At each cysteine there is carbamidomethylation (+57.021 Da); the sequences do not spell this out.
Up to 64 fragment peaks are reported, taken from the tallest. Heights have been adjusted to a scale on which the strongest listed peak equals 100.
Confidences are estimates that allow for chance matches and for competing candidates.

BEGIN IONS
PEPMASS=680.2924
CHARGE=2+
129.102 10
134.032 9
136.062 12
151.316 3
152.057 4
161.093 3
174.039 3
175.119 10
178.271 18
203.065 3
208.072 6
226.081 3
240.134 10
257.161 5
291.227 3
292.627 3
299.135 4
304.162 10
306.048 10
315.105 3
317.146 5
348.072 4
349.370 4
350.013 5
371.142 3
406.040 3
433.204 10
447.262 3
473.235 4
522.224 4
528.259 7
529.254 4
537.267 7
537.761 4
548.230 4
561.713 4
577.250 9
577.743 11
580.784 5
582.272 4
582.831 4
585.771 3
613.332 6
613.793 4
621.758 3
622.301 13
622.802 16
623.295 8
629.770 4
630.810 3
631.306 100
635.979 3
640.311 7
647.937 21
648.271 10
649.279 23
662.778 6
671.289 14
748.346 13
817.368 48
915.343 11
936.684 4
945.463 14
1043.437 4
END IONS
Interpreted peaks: y1 at 175.119, y2 at 304.162, y3 at 433.204, y4 at 548.230, y5 at 649.279, y6 at 748.346, y7 at 915.343, y8 at 1043.437, y8^2 at 522.224, y10^2 at 629.770, b3 at 317.146, y7-H3PO4 at 817.368, y8-H3PO4 at 945.463, y8-H3PO4^2 at 473.235, y9-H3PO4^2 at 537.267, y9-H2O^2 at 577.250, y9-NH3^2 at 577.743, y10-H3PO4^2 at 580.784, b3-H2O at 299.135, b6-H3PO4 at 613.332, a2 at 161.093, precursor-H3PO4^2 at 631.306, precursor-H2O^2 at 671.289, int(QK) at 257.161, y9-H3PO4^2+i at 537.761
Candidate: TSQKS(+79.97)VTDEER [confident, 99%]
Formula: C50H87N16O26P | Calculated monoisotopic mass: 1358.5715 Da | Intensity explained: 57% | Observed mass: 1358.570 Da | Residues the ladder does not order: S2-Q3

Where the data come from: Organisms in this study: Saccharomyces cerevisiae and Homo sapiens. The sample: extract: phosphopeptides (Fe(III)-IMAC enrichment). Note that the instrument was Orbitrap Fusion Lumos.